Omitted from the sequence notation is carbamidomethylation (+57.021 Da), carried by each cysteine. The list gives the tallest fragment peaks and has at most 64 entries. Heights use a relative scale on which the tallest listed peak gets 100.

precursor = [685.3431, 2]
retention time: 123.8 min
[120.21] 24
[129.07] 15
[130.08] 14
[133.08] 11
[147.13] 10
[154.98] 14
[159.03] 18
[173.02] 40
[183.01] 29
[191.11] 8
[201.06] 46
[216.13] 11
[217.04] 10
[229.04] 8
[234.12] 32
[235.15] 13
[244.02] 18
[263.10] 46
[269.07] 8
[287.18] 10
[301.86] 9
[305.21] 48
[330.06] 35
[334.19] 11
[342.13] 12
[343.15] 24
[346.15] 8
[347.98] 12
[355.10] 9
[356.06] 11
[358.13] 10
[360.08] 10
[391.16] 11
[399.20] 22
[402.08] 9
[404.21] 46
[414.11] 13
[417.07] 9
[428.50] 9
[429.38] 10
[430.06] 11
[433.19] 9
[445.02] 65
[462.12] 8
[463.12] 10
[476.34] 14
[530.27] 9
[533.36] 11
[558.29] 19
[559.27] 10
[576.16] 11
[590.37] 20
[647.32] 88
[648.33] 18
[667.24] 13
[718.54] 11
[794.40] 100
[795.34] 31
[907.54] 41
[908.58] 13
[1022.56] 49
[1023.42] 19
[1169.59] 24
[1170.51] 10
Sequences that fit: {"EAFDLFGWVASK": "99%"}
Modified residues: none
Elemental formula: C66H92N14O18
Error: +0.2 ppm
From protein: Caleosin (LOC101244941, A0A3Q7JD10)
Location: 184-195
Organism: Solanum lycopersicum
Observed mass: 1368.672 Da
What each peak is: {"y7": 794.40, "y6": 647.32, "y9": 1022.56, "y3": 305.21, "b2": 201.06, "y4": 404.21, "y8": 907.54, "a2": 173.02, "b3-H2O": 330.06, "y2": 234.12, "y7 isotope": 795.34, "b2-H2O": 183.01, "F immonium": 120.21, "y10": 1169.59, "y5": 590.37, "b5-H2O": 558.29, "y9 isotope": 1023.42, "W immonium": 159.03, "y6 isotope": 648.33, "y1-H2O": 129.07, "y8 isotope": 908.58, "b5": 576.16, "y2-H2O": 216.13, "b4": 463.12, "y3-H2O": 287.18, "y10 isotope": 1170.51, "y1": 147.13}

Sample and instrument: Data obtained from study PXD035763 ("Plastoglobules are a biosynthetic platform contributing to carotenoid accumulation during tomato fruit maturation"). Taxonomy: Solanum lycopersicum. Experimental condition: strain: Micro-Tom; material: fruit plastoglobules. The digest was prepared with trypsin. Instrument of acquisition: Orbitrap Exploris 480. The fragment scans are low resolution (about ±0.5 m/z).